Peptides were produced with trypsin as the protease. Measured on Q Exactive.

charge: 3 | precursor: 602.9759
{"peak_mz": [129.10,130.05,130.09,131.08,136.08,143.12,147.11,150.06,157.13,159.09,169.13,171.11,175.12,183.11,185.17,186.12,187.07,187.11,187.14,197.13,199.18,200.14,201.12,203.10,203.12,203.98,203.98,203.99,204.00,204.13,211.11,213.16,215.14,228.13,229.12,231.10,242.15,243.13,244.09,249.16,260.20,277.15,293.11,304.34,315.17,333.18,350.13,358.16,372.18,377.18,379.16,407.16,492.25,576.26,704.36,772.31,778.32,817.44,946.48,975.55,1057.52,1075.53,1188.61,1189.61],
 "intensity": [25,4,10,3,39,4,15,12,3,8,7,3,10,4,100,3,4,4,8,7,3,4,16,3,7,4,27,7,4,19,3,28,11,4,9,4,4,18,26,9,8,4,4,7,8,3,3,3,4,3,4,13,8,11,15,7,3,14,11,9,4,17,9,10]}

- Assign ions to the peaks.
  147.11 is y1 +K; 204.13 is y2 +G; 333.18 is y3 +E; 576.26 is y5 +NE; 704.36 is y6 +K; 817.44 is y7 +I; 946.48 is y8 +E; 1075.53 is y9 +E; 1188.61 is y10 +L; 213.16 is b2 +IV; 129.10 is y1-H2O; 130.09 is y1-NH3; 186.12 is y2-H2O; 187.11 is y2-NH3; 315.17 is y3-H2O; 1057.52 is y9-H2O; 185.17 is a2; 187.07 is int GE; 215.14 is int LE-CO; 243.13 is int LE; 244.09 is int NE; 249.16 is int YL-CO; 277.15 is int YL; 293.11 is int EY; 350.13 is int GEY; 372.18 is int LEE; 407.16 is int GGEY; 136.08 is immonium Y; 1189.61 is y10 isotope

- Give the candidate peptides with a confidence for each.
  IVGGEYLEEIKNEEGK [high]

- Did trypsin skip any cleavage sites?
  1: after K11.